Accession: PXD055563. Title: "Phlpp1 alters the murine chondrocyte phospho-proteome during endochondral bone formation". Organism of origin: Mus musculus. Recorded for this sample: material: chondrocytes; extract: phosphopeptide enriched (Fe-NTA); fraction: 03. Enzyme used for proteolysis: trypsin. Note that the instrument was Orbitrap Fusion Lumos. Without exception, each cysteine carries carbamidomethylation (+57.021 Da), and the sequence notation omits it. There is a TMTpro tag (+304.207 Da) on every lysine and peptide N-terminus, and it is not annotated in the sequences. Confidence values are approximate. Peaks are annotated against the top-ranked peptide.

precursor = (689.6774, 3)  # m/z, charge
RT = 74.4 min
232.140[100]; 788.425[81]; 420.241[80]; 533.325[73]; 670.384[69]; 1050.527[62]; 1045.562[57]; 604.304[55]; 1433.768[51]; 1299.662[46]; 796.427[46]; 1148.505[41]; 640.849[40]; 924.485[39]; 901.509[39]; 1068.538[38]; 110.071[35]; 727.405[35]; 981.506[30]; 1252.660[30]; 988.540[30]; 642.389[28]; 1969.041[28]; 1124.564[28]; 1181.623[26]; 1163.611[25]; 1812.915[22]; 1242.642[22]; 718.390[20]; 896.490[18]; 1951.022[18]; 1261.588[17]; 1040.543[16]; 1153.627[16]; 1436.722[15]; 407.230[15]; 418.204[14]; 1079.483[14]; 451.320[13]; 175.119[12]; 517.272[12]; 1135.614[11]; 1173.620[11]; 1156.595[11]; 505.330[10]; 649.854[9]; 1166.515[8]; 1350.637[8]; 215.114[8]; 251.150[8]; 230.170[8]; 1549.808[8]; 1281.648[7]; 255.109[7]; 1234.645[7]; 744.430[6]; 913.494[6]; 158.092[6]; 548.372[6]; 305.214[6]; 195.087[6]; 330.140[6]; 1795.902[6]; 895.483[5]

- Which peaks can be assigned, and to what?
  110.071 (immonium H); 158.092 (y1-NH3); 175.119 (y1); 195.087 (internal-HG); 215.114 (y2-NH3); 232.140 (y2); 251.150 (internal-LH); 305.214 (cleaved tag); 330.140 (y3-NH3); 418.204 (y4); 420.241 (b1); 505.330 (a2); 517.272 (y5); 533.325 (b2); 604.304 (y6); 642.389 (a3); 670.384 (b3); 727.405 (b4); 788.425 (y8); 796.427 (b5-H3PO4); 901.509 (y9); 924.485 (b6-H3PO4); 981.506 (b7-H3PO4); 988.540 (y10); 1045.562 (y11); 1068.538 (b8-H3PO4); 1079.483 (b7); 1148.505 (b8-H2O); 1156.595 (y12-NH3); 1166.515 (b8); 1173.620 (y12); 1181.623 (b9-H3PO4); 1242.642 (y13-H3PO4); 1252.660 (b10-H3PO4); 1261.588 (b9-H2O); 1299.662 (y14-H3PO4); 1350.637 (b10); 1436.722 (y15-H3PO4); 1549.808 (y16-H3PO4)

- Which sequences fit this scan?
    DLHGS(ph)QGSLALSVADGR, 99%

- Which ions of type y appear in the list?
  y1, y2, y4, y5, y6, y8, y9, y10, y11 and y12.